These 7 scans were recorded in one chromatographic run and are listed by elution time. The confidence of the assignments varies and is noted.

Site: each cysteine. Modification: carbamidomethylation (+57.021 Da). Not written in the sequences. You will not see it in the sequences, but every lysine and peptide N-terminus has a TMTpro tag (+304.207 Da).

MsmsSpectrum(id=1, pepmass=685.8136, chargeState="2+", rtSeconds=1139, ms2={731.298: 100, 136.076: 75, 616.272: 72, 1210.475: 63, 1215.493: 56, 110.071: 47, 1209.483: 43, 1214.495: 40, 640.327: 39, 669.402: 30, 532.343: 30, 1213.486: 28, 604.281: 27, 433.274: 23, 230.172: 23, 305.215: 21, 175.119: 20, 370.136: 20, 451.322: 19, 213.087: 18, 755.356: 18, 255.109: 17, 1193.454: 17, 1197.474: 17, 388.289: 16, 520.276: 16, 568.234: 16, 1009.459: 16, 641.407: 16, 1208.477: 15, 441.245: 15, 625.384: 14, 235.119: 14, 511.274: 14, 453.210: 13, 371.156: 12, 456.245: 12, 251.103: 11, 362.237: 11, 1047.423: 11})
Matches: {"GYDDRDYY": "25%", "other": "75%"}
Measured neutral mass: 1369.613 Da
Matched peaks: y4 = 616.272, y5 = 731.298, b1 = 362.237, b3 = 640.327, b4 = 755.356, b6-NH3 = 1009.459, Imm-Y = 136.076, whole tag = 305.215

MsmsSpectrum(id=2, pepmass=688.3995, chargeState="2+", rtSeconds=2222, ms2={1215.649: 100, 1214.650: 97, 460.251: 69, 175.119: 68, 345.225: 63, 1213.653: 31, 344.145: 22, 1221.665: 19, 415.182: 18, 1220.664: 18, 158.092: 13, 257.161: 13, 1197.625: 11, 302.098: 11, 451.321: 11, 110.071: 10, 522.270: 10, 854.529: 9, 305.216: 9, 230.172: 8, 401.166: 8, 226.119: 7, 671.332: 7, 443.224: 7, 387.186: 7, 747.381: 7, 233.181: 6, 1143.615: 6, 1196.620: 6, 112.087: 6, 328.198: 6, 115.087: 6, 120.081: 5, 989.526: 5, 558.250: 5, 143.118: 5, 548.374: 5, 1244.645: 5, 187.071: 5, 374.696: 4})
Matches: {"GCPQLQVLR as its M+1 isotope": "55%", "other": "45%"}
Measured neutral mass: 1374.784 Da (M+1 peak)
Matched peaks: y1 = 175.119, b2 = 522.270, b4 = 747.381, y1-NH3 = 158.092, Imm-R-NH3 = 112.087, whole tag = 305.216

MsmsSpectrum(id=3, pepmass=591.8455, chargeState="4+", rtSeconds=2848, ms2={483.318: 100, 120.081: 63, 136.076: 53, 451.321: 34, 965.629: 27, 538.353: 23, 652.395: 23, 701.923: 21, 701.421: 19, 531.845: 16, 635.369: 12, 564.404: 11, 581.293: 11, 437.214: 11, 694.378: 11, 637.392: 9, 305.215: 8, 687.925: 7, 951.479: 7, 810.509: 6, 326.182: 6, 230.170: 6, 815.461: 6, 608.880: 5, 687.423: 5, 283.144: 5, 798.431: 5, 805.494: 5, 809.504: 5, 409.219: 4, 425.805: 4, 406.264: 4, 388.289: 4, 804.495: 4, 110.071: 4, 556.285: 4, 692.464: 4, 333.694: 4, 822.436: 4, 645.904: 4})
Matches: {"KLDPPGGQFYNSK as its M+1 isotope": "99%"}
Matched intensity: 78%
Measured neutral mass: 2363.353 Da (M+1 peak)
Order not shown by the fragments: K1-L2, P5-G6
Matched peaks: y1 = 451.321, y2 = 538.353, y3 = 652.395, y4 = 815.461, b2++ = 425.805, b3 = 965.629, b3++ = 483.318, b4++ = 531.845, b6++ = 608.880, b7++ = 637.392, b8++ = 701.421, y3-NH3 = 635.369, y4-NH3 = 798.431, internal PPGGQ = 437.214, Imm-F = 120.081, Imm-Y = 136.076, whole tag = 305.215, b8++ iso1 = 701.923

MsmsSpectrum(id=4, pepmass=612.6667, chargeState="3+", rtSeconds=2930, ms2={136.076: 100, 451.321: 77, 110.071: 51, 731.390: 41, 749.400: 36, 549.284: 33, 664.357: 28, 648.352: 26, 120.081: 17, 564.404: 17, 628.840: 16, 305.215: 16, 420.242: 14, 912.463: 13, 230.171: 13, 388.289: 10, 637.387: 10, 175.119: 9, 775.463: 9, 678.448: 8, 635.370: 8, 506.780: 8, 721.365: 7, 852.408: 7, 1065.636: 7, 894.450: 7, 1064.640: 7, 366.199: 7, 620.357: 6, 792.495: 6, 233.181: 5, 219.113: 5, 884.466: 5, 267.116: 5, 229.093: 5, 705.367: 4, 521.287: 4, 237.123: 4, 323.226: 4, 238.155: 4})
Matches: {"DEVTYMNNLK as its M+1 isotope": "99%"}
Matched intensity: 64%
Measured neutral mass: 1834.978 Da (M+1 peak)
Order not shown by the fragments: none
Matched peaks: y1 = 451.321, y2 = 564.404, y3 = 678.448, y4 = 792.495, b1 = 420.242, b2 = 549.284, b3 = 648.352, b4 = 749.400, b5 = 912.463, y4-NH3 = 775.463, b4-H2O = 731.390, b5-H2O = 894.450, a2 = 521.287, a3 = 620.357, a5 = 884.466, internal NN = 229.093, Imm-Y = 136.076, whole tag = 305.215

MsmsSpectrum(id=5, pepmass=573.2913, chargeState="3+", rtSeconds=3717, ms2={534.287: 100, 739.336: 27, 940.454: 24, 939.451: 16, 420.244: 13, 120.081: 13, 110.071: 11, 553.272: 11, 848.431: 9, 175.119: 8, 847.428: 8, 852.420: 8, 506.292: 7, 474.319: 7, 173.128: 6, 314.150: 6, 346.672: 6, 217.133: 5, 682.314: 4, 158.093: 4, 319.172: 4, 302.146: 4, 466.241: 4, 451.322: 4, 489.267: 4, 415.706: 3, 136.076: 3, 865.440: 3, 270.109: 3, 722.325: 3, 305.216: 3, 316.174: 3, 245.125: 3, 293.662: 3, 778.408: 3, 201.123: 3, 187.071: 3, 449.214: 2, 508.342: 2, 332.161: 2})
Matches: {"DNPFSLGESFGSR as its M+1 isotope": "99%"}
Matched intensity: 84%
Measured neutral mass: 1716.852 Da (M+1 peak)
Order not shown by the fragments: P3-F4, G11-S12
Matched peaks: y1 = 175.119, y3 = 319.172, y4 = 466.241, y5 = 553.272, y6 = 682.314, y7 = 739.336, y8 = 852.420, y9 = 939.451, b1 = 420.244, b2 = 534.287, b4 = 778.408, b5 = 865.440, y1-NH3 = 158.093, y2-NH3 = 245.125, y3-NH3 = 302.146, y4-NH3 = 449.214, b5-H2O = 847.428, a2 = 506.292, internal SL-CO = 173.128, internal GE = 187.071, internal SL = 201.123, internal PFS-H2O = 314.150, internal PFS = 332.161, Imm-F = 120.081, whole tag = 305.216, b5-H2O iso1 = 848.431, y9 iso1 = 940.454

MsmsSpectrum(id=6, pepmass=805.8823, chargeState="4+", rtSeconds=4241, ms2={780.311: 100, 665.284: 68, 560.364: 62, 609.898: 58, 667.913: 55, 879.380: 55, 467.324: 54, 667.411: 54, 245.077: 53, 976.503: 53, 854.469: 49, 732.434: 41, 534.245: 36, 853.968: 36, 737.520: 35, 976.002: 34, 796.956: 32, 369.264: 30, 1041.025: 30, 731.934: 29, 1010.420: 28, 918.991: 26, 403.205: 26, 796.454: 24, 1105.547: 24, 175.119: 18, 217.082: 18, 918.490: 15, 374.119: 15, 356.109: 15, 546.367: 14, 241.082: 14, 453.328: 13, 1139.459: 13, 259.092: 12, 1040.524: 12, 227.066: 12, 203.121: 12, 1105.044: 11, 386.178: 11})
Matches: {"KPVWVDEEDEDEEMVDMMNNR as its M+2 isotope": "99%"}
Matched intensity: 97%
Measured neutral mass: 3219.500 Da (M+2 peak)
Order not shown by the fragments: P2-V3
Matched peaks: y1 = 175.119, y3 = 403.205, y4 = 534.245, y5 = 665.284, y6 = 780.311, y7 = 879.380, y8 = 1010.420, y9 = 1139.459, b1 = 737.520, b1++ = 369.264, b3++ = 467.324, b4++ = 560.364, b5++ = 609.898, b6++ = 667.411, b7++ = 731.934, b8++ = 796.454, b9++ = 853.968, b10++ = 918.490, b11++ = 976.002, b12++ = 1040.524, b13++ = 1105.044, y3-NH3 = 386.178, internal DE-CO = 217.082, internal DE-H2O = 227.066, internal EE-H2O = 241.082, internal DE = 245.077, internal EE = 259.092, internal DEE-H2O = 356.109, internal DEE = 374.119, b6++ iso1 = 667.913, b7++ iso1 = 732.434, b8++ iso1 = 796.956, b9++ iso1 = 854.469, b10++ iso1 = 918.991, b11++ iso1 = 976.503, b12++ iso1 = 1041.025, b13++ iso1 = 1105.547

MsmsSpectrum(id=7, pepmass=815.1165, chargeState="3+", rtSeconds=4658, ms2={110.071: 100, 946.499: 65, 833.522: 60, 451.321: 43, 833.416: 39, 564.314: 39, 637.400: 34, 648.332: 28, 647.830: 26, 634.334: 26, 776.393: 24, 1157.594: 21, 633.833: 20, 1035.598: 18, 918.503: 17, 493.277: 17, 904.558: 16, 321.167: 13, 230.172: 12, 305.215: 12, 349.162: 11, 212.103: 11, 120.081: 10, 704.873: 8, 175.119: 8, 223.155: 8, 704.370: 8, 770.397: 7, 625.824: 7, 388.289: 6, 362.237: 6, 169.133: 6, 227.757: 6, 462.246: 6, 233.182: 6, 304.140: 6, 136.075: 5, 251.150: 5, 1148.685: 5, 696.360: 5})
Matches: {"GMAPN[+0.9840]GLPNHIMAPVWK as its M+1 isotope": "90%"}
Matched intensity: 81%
Measured neutral mass: 2442.328 Da (M+1 peak)
Order not shown by the fragments: P4-N5, P8-N9, P14-V15
Matched peaks: y1 = 451.321, y2 = 637.400, y4 = 833.522, y5 = 904.558, y6 = 1035.598, y7 = 1148.685, b1 = 362.237, b2 = 493.277, b3 = 564.314, b5 = 776.393, b6 = 833.416, b7 = 946.499, b9 = 1157.594, b10++ = 647.830, b11++ = 704.370, a7 = 918.503, internal PN = 212.103, internal HI-CO = 223.155, internal HI = 251.150, internal PNH = 349.162, internal LPNH = 462.246, Imm-H = 110.071, whole tag = 305.215, b10++ iso1 = 648.332, b11++ iso1 = 704.873

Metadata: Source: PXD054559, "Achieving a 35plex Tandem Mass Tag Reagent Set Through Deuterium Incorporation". The sample analysed here came from Homo sapiens. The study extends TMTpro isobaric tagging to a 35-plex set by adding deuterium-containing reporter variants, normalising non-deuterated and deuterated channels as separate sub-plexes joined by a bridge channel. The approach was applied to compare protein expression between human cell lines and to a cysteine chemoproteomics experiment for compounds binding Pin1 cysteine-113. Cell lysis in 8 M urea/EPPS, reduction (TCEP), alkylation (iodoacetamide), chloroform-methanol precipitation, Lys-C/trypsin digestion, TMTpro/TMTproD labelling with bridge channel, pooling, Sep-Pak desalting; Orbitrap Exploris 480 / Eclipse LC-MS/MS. The protein sample was treated with trypsin for digestion. MS2 fragmentation method: HCD.